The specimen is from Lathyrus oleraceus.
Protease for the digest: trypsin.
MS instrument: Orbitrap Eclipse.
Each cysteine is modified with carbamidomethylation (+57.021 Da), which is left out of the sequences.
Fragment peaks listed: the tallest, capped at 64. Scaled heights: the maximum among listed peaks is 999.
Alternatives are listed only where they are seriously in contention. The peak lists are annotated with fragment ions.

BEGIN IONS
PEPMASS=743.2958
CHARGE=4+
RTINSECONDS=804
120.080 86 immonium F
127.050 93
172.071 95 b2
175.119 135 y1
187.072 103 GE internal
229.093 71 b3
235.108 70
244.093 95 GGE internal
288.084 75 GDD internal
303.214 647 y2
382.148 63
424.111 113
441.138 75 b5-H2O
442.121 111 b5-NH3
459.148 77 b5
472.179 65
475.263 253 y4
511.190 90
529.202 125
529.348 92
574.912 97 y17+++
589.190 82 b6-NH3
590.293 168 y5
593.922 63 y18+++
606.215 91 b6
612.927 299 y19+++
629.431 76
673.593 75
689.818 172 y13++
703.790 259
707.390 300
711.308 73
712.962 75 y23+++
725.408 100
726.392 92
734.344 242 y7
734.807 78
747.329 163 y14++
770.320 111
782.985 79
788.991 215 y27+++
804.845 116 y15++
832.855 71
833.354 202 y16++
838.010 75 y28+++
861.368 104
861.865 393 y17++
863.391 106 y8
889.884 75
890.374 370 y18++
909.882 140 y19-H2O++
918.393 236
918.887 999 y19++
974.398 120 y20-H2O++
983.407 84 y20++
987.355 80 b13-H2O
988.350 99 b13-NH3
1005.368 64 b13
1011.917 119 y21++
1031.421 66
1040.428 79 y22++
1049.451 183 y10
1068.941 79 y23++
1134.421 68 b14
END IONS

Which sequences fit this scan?
1. GNGDDFGGGGGGGEGGGGDDSNKGEEGSN[Deamidated]GDKR [99%]

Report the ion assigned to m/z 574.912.
Assignment for m/z 574.912: y17+++, i.e. the last 17 residues (GGDDSNKGEEGSNGDKR), charge 3+.

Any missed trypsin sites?
2 missed: after K23 and K32.

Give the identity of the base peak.
m/z 918.887 is due to y19++, that is, the last 19 residues (GGGGDDSNKGEEGSNGDKR), charge 2+.

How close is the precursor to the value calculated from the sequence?
The error is +0.4 ppm relative to the theoretical m/z of 743.2955.